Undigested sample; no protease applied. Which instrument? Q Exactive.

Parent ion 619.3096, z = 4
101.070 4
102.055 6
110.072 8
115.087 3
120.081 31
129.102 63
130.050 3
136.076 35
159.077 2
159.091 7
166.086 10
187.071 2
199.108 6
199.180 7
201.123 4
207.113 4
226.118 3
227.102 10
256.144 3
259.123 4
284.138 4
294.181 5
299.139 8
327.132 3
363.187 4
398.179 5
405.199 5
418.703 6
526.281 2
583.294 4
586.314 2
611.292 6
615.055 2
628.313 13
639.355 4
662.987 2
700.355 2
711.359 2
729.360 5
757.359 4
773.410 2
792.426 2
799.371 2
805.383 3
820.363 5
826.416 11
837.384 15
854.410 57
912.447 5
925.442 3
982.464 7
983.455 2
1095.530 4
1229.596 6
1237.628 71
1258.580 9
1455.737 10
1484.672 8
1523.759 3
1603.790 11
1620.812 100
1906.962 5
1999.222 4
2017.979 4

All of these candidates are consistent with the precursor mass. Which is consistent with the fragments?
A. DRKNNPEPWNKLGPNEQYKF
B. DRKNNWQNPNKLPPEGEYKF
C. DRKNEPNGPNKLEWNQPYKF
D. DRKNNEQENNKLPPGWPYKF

A = DRKNNPEPWNKLGPNEQYKF.

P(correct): 99%
Annotation:
| m/z | ion |
|---|---|
| 1620.812 | y13 |
| 854.410 | b7 |
| 136.076 | immonium Y |
| 120.081 | immonium F |
| 837.384 | b7-NH3 |
| 628.313 | b5 |
| 826.416 | a7 |
| 1603.790 | y13-NH3 |
| 166.086 | y1 |
| 227.102 | int PE |
| 159.091 | immonium W |
| 982.464 | y8 |
| 418.703 | b7-H2O++ |
| 199.108 | int PE-CO |
| 611.292 | b5-NH3 |
| 102.055 | immonium E |
| 398.179 | int PWN |
| 294.181 | y2 |
| 363.187 | b6++ |
| 284.138 | int PW |
| 101.070 | immonium Q |
| 639.355 | int PWNKL |
| 2017.979 | b17 |
| 1523.759 | y12 |
| 256.144 | int PW-CO |
| 925.442 | y7 |
| 615.055 | prec-NH3++++ |